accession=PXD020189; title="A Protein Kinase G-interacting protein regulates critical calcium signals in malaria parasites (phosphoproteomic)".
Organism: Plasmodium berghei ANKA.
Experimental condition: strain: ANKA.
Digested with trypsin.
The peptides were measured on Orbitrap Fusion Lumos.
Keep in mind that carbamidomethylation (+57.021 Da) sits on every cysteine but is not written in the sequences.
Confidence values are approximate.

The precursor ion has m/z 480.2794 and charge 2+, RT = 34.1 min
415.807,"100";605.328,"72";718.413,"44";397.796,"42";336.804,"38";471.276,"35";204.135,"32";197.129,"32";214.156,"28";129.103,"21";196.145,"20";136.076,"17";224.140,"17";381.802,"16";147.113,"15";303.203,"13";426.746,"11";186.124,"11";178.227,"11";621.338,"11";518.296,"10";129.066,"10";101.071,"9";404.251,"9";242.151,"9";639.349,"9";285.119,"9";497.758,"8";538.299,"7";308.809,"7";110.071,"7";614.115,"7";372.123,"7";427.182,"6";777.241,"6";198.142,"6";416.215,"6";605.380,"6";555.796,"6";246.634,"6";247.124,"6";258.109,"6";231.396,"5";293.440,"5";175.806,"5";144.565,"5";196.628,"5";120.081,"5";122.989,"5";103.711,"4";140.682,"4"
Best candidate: QIISNTVGK (0.99)
Modifications: none; Backbone bonds with an ion: 7 of 8; Species: Plasmodium berghei; Precursor neutral mass: 958.544 Da; Order taken from the database: Q1-I2
Ion assignments:
605.328,y6
718.413,y7
471.276,precursor-18^2
204.135,y2
214.156,a2
129.103,y1-18
224.140,b2-18
147.113,y1
303.203,y3
186.124,y2-18
518.296,y5
101.071,a1
404.251,y4
242.151,b2
639.349,b6-18
538.299,b5-18
416.215,int(ISNT)